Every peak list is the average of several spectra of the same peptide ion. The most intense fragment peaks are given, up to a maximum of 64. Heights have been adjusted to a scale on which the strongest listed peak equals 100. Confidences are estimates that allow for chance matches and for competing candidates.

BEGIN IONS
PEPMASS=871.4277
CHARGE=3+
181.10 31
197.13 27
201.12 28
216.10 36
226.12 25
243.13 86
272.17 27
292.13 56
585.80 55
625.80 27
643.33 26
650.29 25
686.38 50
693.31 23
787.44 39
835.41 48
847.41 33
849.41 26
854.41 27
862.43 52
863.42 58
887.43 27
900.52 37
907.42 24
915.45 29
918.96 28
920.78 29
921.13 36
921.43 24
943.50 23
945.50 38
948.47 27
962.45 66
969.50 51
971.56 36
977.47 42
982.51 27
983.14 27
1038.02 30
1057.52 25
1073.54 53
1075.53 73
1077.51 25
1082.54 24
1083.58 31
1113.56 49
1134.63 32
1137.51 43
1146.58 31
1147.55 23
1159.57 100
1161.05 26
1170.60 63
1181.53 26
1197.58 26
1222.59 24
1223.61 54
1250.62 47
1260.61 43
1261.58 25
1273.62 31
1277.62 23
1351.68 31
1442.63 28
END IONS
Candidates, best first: {"N(deam)NEHIQVITSLTN(deam)ALDDESVIER": "low", "NN(deam)EHIQVITSLTN(deam)ALDDESVIER": "low", "N(deam)N(deam)EHIQVITSLTNALDDESVIER": "very low"}
Source protein: PTS system mannitol-specific EIICBA component (mtlA, P00550)
Location: 597-619
Taxon: Escherichia coli
Peak identities (best match): 847.41 = y7, 962.45 = y8, 1075.53 = y9, 1146.58 = y10, 1261.58 = y11, 1137.51 = b10, 1250.62 = b11, 625.80 = b11²⁺, 1351.68 = b12, 1057.52 = y9-H2O

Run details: The sample is from Escherichia coli. Ion dissociation was performed by HCD.